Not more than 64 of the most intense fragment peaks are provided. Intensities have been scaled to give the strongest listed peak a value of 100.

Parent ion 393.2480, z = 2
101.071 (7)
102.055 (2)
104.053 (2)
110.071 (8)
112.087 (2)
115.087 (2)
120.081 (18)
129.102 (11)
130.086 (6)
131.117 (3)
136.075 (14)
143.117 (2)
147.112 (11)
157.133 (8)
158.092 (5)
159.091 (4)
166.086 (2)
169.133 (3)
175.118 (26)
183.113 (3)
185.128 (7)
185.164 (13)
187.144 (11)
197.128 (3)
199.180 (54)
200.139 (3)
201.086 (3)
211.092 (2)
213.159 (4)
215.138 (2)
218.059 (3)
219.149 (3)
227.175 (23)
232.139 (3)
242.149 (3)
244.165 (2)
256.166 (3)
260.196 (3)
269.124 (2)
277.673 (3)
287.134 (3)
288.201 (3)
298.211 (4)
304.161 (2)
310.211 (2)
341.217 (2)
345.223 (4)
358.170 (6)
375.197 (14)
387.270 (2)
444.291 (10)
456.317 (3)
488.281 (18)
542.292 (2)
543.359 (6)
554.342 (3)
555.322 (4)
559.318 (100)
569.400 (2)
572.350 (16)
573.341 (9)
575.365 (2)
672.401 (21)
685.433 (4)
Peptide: LLAIAER - highly likely, 90%
Chemical formula: C35H64N10O10; Precursor error: +1.0 ppm; Observed mass: 784.481 Da
Fragment annotation:
y5+ 559.318
a2+ 199.180
y1+ 175.118
b2+ 227.175
y6+ 672.401
y4+ 488.281
y3+ 375.197
internal-LA-CO 157.133
internal-LA 185.128
y3-NH3+ 358.170
y1-NH3+ 158.092
b3+ 298.211
y2-NH3+ 287.134
internal-AE 201.086
internal-AIA 256.166
imm R-NH3 112.087
imm E 102.055
y2+ 304.161
y5-NH3+ 542.292

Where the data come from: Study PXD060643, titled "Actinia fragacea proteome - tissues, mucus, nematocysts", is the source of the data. Sampled organism(s): Actinia fragacea. The protease used was trypsin. Data were collected on Q Exactive HF.